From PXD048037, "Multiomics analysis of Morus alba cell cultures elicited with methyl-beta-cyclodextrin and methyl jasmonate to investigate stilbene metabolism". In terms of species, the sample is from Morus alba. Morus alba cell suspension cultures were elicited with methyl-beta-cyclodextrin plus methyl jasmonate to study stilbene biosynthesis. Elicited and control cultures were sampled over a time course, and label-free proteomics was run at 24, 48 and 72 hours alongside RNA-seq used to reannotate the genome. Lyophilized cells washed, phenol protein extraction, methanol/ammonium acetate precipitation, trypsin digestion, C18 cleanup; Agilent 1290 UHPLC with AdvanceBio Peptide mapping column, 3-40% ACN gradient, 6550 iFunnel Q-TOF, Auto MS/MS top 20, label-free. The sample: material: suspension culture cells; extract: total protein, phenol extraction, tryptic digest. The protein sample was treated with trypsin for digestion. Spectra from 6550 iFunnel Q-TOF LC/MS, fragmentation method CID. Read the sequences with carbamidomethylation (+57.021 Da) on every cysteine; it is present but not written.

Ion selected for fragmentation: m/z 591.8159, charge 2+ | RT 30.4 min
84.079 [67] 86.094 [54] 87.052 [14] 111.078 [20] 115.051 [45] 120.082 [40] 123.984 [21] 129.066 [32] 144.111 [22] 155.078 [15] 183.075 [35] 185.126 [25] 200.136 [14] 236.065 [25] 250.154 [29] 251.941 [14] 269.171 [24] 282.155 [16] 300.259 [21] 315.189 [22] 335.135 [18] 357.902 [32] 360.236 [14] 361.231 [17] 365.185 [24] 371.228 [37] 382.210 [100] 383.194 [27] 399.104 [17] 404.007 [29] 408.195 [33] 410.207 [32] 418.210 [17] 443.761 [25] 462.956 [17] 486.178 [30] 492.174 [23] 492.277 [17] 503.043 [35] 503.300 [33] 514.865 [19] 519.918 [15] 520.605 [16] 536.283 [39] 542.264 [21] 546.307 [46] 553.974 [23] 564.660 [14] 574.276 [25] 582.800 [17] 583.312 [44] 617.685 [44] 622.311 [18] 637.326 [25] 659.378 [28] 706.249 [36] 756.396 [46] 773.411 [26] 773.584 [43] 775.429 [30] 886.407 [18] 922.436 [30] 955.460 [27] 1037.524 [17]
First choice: (pyro)-QANINIADGRK
Confidence in the match: 0.99
Formula: C49H83N17O17
Theoretical neutral mass: 1181.6153 Da
Precursor mass error: +1.7 ppm
Bond coverage: 6 of 10
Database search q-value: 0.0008
Protein: Band 7 domain-containing protein (L484_001583, W9QC73)
Location: 277-287
Measured neutral mass: 1181.617 Da
Identified fragments: L/I immonium at 86.09, b2 at 183.08, y3 at 360.24, a4 at 382.21, b4 at 410.21, y8^2 at 443.76, y9-NH3^2 at 492.28, y5 at 546.31, parent-H2O^2 at 582.80, parent-NH3^2 at 583.31, b6 at 637.33, y6 at 659.38, y7-NH3 at 756.40, y7 at 773.41